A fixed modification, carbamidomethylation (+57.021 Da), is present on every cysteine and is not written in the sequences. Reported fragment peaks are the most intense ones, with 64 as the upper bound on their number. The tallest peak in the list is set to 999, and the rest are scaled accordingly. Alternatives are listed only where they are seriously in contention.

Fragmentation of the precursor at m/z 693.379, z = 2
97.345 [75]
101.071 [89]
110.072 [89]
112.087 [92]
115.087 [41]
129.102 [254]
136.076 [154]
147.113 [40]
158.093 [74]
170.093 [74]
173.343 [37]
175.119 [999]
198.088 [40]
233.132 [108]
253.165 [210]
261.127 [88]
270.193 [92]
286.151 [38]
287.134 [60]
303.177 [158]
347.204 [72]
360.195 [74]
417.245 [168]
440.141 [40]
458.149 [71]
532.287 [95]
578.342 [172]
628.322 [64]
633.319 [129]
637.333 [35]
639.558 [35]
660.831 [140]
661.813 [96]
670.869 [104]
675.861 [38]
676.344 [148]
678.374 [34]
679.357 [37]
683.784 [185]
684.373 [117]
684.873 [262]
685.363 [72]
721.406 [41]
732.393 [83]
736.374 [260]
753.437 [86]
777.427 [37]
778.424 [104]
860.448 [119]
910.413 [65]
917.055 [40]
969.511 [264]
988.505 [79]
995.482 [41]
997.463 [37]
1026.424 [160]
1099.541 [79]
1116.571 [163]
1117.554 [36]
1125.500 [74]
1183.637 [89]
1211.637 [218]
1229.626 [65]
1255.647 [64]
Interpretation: IRQQQVSELER - 0.99
Calculated monoisotopic mass: 1384.7423 Da
Share of listed intensity explained: 47%
Bond coverage: 7 of 10
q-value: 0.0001
Order not fixed by the main ion series: I1-R2, S7-E8, L9-E10
Fragment assignments:
101.071,imm Q
112.087,imm R-NH3
158.093,y1-NH3
175.119,y1
253.165,b2-NH3
270.193,b2
286.151,y2-H2O
287.134,y2-NH3
417.245,y3
628.322,y10-NH3++
633.319,y5
684.373,precursor-H2O++
732.393,y6
753.437,b6
860.448,y7
969.511,b8
988.505,y8
1099.541,y9-NH3
1116.571,y9
1183.637,a10
1211.637,b10
1255.647,y10-NH3

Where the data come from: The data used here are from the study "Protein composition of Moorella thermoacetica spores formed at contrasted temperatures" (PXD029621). Sample species: Moorella thermoacetica ATCC 39073. Sample conditions: strain: ATCC 39073; material: spores; treatment: sporulation at 55 °C; medium: meat liver agar; extract: total spore protein extract. Proteolysis: trypsin. The spectra come from Exactive Plus, and fragmentation was by HCD.